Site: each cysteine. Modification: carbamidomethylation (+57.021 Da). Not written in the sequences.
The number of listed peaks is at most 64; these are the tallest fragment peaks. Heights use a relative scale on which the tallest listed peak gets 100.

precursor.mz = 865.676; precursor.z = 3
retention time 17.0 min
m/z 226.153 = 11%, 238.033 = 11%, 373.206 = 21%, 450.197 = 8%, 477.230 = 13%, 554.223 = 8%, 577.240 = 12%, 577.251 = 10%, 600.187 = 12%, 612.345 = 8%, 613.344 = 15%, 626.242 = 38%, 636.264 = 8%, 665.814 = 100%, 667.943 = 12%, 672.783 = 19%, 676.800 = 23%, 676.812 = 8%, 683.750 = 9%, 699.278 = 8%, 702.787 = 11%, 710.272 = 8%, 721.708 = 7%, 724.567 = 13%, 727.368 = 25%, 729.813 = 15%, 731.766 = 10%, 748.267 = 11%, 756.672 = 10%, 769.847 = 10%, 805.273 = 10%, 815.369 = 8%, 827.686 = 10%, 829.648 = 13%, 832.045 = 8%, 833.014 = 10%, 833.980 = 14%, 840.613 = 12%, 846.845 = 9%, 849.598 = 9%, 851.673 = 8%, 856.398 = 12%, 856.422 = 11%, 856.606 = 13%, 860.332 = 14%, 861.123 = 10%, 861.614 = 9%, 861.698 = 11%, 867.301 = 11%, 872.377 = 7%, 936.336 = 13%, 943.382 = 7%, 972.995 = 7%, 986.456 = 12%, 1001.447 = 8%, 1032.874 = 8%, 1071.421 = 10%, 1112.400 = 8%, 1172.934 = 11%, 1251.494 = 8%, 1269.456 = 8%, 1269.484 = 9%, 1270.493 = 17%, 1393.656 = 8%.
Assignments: y3 at 373.21 | y4 at 554.22 | y10 at 1251.49 | y10(2+) at 626.24 | y11(2+) at 683.75 | y12(2+) at 748.27 | b6 at 612.35 | b7 at 727.37 | b8 at 856.42 | b12(2+) at 672.78 | y10-H3PO4(2+) at 577.25 | y12-H3PO4(2+) at 699.28 | y17-H2O(2+) at 1032.87 | prec-H3PO4(3+) at 833.01
Rank 1: RPSTAVDEEDEDSPSECHT(ph)PEK
Confidence in the match: more likely than not, 80%
Alternatives: RPSTAVDEEDEDS(ph)PSECHTPEK [less likely, 5%]
Positional isomers that this scan does not fully resolve.
Precursor neutral mass: 2594.006 Da

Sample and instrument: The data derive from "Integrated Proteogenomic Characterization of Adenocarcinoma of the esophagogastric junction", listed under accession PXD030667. organism=Homo sapiens. Enzyme: trypsin. Which instrument? autoflex.